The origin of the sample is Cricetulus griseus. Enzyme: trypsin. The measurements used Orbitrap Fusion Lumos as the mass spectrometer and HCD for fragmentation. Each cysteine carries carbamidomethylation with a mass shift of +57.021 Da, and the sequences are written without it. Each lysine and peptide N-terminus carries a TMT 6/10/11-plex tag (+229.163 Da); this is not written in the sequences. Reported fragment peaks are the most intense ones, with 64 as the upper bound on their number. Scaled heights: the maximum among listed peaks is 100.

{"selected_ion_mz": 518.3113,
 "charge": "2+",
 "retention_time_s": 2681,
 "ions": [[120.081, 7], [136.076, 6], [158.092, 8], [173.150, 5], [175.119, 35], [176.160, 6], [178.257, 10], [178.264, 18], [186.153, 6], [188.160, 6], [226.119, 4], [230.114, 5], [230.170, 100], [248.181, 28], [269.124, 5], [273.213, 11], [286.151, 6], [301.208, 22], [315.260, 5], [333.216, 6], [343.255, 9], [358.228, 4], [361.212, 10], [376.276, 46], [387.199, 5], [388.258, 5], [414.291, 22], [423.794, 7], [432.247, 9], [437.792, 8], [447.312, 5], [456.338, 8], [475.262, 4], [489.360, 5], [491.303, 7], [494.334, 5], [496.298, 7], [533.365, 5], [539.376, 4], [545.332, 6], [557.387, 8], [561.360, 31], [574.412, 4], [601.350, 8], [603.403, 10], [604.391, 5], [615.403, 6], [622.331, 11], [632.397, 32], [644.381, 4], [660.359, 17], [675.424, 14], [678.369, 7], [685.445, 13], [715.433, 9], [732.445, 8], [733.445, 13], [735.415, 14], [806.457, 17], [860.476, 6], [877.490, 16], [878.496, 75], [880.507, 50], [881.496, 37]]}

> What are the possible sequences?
{"AIFATQR": "99%"}

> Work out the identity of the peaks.
230.17 intact tag, 175.12 y1, 632.40 b4, 561.36 b3, 414.29 b2, 301.21 b1, 735.42 y6, 733.45 b5, 273.21 a1, 622.33 y5, 715.43 b5-H2O, 158.09 y1-NH3, 120.08 imm F, 286.15 y2-NH3, 387.20 y3-NH3, 533.37 a3, 475.26 y4

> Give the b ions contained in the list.
b1, b2, b3, b4 and b5.

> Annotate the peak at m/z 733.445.
For m/z 733.445, the assignment is b5: the first 5 residues (AIFAT), charge 1+.

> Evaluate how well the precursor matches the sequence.
Theory gives m/z 518.3111; the error is then +0.5 ppm.

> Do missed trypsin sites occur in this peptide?
Zero.